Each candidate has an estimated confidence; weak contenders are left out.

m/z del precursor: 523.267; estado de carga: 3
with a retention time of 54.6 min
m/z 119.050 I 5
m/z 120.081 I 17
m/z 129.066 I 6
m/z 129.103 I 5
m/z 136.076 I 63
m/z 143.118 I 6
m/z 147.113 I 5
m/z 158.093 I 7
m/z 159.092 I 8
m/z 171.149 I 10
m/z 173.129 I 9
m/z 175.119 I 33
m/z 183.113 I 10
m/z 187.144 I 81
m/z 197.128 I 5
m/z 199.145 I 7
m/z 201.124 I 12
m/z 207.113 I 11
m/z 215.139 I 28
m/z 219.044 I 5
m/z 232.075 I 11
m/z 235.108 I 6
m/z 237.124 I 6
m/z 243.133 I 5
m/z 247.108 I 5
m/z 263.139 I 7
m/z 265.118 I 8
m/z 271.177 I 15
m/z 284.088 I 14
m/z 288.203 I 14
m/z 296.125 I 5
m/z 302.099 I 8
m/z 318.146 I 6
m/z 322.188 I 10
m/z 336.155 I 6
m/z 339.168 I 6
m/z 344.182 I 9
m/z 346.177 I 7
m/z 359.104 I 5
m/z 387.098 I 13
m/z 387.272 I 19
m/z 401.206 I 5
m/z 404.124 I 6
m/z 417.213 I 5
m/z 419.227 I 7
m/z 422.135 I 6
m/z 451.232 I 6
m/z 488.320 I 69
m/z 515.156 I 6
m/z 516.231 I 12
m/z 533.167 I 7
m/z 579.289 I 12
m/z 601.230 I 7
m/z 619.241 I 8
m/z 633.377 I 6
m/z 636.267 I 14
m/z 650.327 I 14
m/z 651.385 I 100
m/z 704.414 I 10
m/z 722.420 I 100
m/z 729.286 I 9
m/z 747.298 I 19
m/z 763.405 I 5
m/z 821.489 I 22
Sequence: TLEGDCQVAYTVIR, 99%
Molecular formula: C67H110N18O23S; Calculated monoisotopic mass: 1566.7712 Da; Share of listed intensity explained: 79%; Bond coverage: 12 of 13; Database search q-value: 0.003; Order taken from the database: T1-L2
Ions assigned: {"651.385": "y_5", "722.420": "y_6", "187.144": "a_2", "488.320": "y_4", "136.076": "immonium Y", "175.119": "y_1", "215.139": "b_2", "821.489": "y_7", "387.272": "y_3", "747.298": "b_7", "271.177": "y_2-17", "284.088": "int(EGD-18)", "288.203": "y_2", "516.231": "b_5", "201.124": "int(TV)", "207.113": "int(AY-28)", "232.075": "int(CQ)", "704.414": "y_6-18", "183.113": "int(TV-18)", "173.129": "int(TV-28)", "729.286": "b_7-18", "344.182": "b_3", "302.099": "int(EGD)", "619.241": "b_6", "265.118": "int(YT)", "158.093": "y_1-17", "601.230": "b_6-18", "404.124": "int(GDCQ)", "633.377": "y_5-18", "336.155": "int(AYT)", "318.146": "int(AYT-18)", "235.108": "int(AY)", "237.124": "int(YT-28)", "243.133": "int(LE)", "219.044": "int(DC)", "247.108": "int(YT-18)", "197.128": "b_2-18", "401.206": "b_4"}

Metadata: Digestion enzyme: trypsin. Frag. method: HCD.